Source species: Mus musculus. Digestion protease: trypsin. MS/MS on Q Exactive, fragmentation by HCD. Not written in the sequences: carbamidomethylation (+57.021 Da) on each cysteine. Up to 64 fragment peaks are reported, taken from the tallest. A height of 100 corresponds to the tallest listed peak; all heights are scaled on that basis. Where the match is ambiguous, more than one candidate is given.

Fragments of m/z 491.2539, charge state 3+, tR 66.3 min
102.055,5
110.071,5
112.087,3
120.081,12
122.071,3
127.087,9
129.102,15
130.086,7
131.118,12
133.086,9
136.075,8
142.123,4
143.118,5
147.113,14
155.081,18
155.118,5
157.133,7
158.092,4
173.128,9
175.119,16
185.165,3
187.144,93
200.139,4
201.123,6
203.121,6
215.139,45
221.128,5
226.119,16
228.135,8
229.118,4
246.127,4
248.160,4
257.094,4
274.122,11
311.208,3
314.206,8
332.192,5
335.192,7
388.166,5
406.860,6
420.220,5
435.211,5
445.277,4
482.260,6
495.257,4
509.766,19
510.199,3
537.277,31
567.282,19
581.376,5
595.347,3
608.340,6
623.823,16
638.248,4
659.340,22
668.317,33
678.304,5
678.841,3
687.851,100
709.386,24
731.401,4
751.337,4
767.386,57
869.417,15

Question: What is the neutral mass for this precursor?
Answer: Subtract 1.00728 from the m/z and multiply the result by 3: 1470.740 Da.

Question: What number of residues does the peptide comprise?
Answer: It has 14 residues.

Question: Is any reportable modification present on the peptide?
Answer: Nope.

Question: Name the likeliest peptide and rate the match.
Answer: PGALDAIREETGSR
Posterior probability: 0.99

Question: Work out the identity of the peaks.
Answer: 102.06 = imm E, 112.09 = imm R-NH3, 127.09 = a2, 155.08 = b2, 158.09 = y1-NH3, 175.12 = y1, 226.12 = b3, 420.22 = y4, 509.77 = y9 2+, 567.28 = y10 2+, 623.82 = y11 2+, 659.34 = y12 2+, 678.30 = y6, 678.84 = y13-H2O 2+, 687.85 = y13 2+

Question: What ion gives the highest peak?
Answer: mz=687.851; ion=y13 2+; description=the last 13 residues (GALDAIREETGSR), charge 2+

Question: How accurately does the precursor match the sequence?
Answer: Using the theoretical m/z of 491.2548, one obtains an error of -1.9 ppm.

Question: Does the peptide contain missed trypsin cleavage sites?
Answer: Count: 1. Location: after R8.

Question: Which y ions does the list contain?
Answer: y1, y4, y6, y9, y10, y11, y12 and y13.